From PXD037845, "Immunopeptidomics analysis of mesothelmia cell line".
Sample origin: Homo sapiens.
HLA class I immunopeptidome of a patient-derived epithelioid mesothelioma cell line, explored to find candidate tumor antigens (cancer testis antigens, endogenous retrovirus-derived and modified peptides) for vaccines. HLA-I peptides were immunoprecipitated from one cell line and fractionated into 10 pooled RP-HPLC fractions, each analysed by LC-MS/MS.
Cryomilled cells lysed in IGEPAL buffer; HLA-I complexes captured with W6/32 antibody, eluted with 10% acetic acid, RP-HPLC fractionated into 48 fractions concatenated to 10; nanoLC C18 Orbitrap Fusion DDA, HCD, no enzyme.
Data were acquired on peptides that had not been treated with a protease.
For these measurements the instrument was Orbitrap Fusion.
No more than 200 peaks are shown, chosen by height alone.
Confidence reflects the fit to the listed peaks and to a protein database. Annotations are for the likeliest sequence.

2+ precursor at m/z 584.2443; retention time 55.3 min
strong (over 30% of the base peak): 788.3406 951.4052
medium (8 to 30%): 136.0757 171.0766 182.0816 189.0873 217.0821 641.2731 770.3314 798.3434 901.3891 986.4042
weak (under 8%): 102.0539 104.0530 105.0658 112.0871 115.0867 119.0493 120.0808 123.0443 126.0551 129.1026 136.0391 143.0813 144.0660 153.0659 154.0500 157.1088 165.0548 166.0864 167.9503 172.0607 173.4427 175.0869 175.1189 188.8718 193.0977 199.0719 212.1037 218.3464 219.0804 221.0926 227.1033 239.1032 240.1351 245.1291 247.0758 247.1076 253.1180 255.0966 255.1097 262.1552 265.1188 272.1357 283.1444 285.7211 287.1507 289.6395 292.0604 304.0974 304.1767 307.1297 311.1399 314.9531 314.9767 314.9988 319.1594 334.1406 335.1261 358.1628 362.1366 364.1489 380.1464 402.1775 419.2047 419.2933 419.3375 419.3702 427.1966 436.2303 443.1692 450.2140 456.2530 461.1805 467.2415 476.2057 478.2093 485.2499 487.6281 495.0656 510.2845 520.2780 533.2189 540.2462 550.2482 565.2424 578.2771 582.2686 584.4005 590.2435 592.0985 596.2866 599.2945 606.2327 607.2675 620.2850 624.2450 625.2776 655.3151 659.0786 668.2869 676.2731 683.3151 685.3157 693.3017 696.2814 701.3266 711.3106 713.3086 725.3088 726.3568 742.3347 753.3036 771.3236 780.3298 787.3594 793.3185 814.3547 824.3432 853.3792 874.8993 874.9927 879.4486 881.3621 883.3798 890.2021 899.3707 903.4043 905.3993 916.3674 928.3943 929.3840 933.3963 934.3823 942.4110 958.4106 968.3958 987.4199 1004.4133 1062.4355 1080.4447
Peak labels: 182.0816 (y1), 239.1032 (y2), 641.2731 (y5), 788.3406 (y6), 951.4052 (y7), 476.2057 (y7(2+)), 1080.4447 (y8), 217.0821 (b2), 380.1464 (b3), 683.3151 (b5), 798.3434 (b6), 929.3840 (b7), 986.4042 (b8), 221.0926 (y2-18), 624.2450 (y5-17), 770.3314 (y6-18), 933.3963 (y7-18), 934.3823 (y7-17), 1062.4355 (y8-18), 199.0719 (b2-18), 362.1366 (b3-18), 780.3298 (b6-18), 968.3958 (b8-18), 189.0873 (a2), 901.3891 (a7), 958.4106 (a8), 219.0804 (internal DM-28), 247.0758 (internal DM), 272.1357 (internal RD), 283.1444 (internal YF-28), 304.0974 (internal DMG), 304.1767 (internal FR), 311.1399 (internal YF), 419.2047 (internal FRD), 467.2415 (internal YFR), 550.2482 (internal FRDM), 582.2686 (internal YFRD), 596.2866 (internal EYFR), 102.0539 (imm. E), 104.0530 (imm. M), 112.0871 (imm. R-17), 120.0808 (imm. F), 136.0757 (imm. Y)
Top candidate: SEYFRDMGY
ID confidence: high
Alternative assignments: none
Calculated mass: 1166.4703 Da
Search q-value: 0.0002
Precursor neutral mass: 1166.474 Da